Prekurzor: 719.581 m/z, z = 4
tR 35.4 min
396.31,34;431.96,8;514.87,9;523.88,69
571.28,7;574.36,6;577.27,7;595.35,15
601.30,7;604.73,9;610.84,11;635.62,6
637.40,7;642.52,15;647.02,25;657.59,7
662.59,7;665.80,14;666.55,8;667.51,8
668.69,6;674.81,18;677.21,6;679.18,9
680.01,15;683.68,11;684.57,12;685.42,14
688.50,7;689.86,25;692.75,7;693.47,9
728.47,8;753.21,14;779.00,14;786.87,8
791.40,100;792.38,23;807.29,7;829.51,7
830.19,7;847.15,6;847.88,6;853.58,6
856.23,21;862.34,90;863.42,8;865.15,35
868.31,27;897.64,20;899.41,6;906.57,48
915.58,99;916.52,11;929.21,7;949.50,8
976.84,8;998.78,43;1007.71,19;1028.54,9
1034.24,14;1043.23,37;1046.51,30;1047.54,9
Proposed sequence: GSEPETPSEKVEGSN(+0.98)GAATPSAPVC(+57.02)GSGSK (moderate, 80%)
Observed mass: 2874.295 Da
Matched peaks:
595.35,y6+
791.40,y8+
396.31,y8++
862.34,y9+
431.96,y9++
949.50,y10+
1046.51,y11+
523.88,y11++
574.36,y12++
601.30,b6+
571.28,b11++
829.51,b17++
865.15,b18++
915.58,b19++
1007.71,b21++
1043.23,b22++
577.27,y6-H2O+
1028.54,y11-H2O+
906.57,b19-H2O++
868.31,y27+++ or y19++
792.38,y8+ iso1
863.42,y9+ iso1
1047.54,y11+ iso1

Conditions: The study covers Mus musculus and Rattus norvegicus. The sample: method: Orbitrap Elite, nanoLC-MS/MS, CID top-10, positive; genotype: Noelin-1 knockout; treatment: affinity purification with anti-Noelin-1 antibody (commercial). Digestion was done with trypsin. Which fragmentation method? CID. Fragment m/z values are accurate only to about 0.5.